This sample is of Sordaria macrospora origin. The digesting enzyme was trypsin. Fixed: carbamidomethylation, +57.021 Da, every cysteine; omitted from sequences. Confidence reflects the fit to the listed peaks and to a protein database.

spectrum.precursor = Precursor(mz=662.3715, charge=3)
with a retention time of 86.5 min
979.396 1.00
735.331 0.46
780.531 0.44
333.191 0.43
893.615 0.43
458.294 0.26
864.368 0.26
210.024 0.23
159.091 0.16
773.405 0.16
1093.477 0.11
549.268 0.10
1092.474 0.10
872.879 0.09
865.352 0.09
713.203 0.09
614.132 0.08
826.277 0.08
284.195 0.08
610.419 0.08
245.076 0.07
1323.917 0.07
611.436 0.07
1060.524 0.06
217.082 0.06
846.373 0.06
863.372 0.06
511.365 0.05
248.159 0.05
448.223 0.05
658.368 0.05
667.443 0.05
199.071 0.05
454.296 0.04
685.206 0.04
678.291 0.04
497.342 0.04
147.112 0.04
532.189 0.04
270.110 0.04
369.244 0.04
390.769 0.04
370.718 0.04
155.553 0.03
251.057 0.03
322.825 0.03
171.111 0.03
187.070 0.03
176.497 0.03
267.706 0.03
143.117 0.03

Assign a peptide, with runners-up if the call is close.
#1 VKVLGILGLIDEGETDWK, probability 0.98

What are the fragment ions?
143.12 [LG-CO internal] | 147.11 [y1] | 159.09 [immonium W] | 171.11 [LG internal] | 187.07 [EG internal] | 199.07 [TD-H2O internal] | 217.08 [TD internal] | 245.08 [DE internal] | 284.20 [LGI internal] | 333.19 [y2] | 390.77 [b8^2+] | 448.22 [y3] | 497.34 [b5] | 549.27 [y4] | 610.42 [b6] | 735.33 [y6] | 780.53 [b8] | 864.37 [y7] | 893.62 [b9] | 979.40 [y8] | 1092.47 [y9] | 1093.48 [y9 isotope]

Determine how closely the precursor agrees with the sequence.
Calculated m/z: 662.3700; error: +2.3 ppm.

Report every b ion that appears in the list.
b5, b6, b8 and b9.

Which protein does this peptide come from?
inorganic diphosphatase (SMACR_08112, A0A8S8ZD25), residues 191 to 208.